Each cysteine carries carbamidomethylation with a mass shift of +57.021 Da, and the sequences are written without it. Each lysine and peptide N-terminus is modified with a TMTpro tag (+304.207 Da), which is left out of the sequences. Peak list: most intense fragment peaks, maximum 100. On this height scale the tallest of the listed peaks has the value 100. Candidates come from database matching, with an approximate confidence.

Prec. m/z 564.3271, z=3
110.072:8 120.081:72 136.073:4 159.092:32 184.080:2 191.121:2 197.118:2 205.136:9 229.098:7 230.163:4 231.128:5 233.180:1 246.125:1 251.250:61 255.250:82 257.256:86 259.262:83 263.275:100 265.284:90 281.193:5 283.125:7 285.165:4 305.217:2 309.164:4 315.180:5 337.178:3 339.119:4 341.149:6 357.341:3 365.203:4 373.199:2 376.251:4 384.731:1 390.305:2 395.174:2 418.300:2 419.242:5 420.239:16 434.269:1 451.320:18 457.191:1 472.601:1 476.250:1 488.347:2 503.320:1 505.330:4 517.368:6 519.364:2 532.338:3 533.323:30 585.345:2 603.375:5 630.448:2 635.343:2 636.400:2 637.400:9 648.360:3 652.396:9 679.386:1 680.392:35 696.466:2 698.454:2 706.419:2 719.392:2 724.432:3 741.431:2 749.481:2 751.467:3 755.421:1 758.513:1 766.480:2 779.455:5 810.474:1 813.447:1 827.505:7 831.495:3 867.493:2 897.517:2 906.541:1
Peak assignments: 120.081 (Imm-F), 159.092 (Imm-W), 420.239 (b1), 451.320 (y1), 505.330 (a2), 533.323 (b2), 637.400 (y2), 652.396 (a3), 680.392 (b3), 706.419 (y3-H2O), 724.432 (y3), 751.467 (a4), 779.455 (b4)
Putative IDs:
#1 DLFVSTSWK, secure, 99%
Modifications: only the fixed ones
Chemical formula: C67[13C]14H125N13[15N]4O21
Monoisotopic mass: 1689.9587 Da
Share of listed intensity explained: 26%
Bonds covered: 7 of 8
Organism: Cricetulus griseus
Neutral mass: 1689.959 Da
Stretches of unproven order: S5-T6

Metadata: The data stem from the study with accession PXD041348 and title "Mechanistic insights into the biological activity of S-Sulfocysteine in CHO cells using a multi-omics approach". Sampled organism(s): Cricetulus griseus. Experimental condition: run type: fraction series; strain: CHO-K1 GS; material: cells; extract: tryptic peptides, high pH reversed-phase fraction; fraction: fraction 4. Protease: trypsin. Instrument used: timsTOF Pro.